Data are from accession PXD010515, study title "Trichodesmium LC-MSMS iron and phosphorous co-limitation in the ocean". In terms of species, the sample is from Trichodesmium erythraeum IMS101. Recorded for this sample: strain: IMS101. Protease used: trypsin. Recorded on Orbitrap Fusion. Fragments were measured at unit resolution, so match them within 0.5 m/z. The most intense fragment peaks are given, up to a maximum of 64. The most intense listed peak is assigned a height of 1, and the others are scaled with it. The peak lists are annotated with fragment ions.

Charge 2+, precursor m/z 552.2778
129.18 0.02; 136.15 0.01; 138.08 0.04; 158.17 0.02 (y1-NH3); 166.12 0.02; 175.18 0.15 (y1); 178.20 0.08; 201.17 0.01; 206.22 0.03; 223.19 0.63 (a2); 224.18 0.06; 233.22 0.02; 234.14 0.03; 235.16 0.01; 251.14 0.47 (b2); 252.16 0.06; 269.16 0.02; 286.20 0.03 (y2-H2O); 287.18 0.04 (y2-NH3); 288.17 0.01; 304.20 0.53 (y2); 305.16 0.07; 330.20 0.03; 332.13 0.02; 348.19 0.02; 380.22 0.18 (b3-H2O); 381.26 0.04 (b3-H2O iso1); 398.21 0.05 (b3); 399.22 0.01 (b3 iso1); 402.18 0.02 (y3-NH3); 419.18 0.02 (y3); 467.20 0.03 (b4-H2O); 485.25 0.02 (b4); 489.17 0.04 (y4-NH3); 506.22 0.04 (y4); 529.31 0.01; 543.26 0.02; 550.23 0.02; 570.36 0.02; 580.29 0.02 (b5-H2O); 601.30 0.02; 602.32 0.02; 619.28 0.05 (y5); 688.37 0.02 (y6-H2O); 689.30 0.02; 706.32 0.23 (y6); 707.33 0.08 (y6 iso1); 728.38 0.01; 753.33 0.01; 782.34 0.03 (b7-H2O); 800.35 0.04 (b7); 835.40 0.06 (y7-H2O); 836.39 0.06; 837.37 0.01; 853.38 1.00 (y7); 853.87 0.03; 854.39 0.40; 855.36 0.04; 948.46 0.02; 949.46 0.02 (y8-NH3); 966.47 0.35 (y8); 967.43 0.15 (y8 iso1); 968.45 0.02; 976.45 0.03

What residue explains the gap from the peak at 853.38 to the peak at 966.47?
They sit 113.09 apart, and that matches leucine or isoleucine (L/I) (residue mass 113.08).

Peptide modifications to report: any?
None.

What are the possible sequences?
HLFSISDER - secure, 99%